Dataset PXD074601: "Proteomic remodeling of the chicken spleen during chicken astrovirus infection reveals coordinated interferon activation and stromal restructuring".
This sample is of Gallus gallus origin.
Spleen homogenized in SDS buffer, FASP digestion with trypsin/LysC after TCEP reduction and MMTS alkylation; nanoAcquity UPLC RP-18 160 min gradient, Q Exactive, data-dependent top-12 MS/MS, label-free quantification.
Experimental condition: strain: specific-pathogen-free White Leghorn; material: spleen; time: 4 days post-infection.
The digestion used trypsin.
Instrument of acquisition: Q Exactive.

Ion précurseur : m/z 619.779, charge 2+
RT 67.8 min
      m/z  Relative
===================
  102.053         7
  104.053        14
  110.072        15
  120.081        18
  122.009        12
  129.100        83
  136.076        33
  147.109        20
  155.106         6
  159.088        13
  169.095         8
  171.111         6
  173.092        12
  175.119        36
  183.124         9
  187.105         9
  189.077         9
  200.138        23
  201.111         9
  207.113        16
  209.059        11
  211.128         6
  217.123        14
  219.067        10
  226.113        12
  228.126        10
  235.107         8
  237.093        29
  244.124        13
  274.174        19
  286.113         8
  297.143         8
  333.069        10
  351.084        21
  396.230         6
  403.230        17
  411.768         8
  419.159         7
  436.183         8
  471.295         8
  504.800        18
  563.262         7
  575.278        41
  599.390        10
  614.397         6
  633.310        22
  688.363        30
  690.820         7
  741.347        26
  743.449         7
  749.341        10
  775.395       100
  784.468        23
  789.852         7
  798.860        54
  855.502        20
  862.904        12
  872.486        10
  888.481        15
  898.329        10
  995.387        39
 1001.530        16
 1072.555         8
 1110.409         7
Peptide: C[Methylthio]SNISIGDEVR
Assignment confidence: 99%
Calculated mass: 1237.5431 Da; Bond coverage: 6 of 10; From protein: Integrin beta-1 (ITGB1, P07228); Observed mass: 1237.543 Da
Ion assignments: 122.009 = a1 | 175.119 = y1 | 333.069 = b3-H2O | 351.084 = b3 | 403.230 = y3 | 575.278 = y5 | 688.363 = y6 | 775.395 = y7 | 888.481 = y8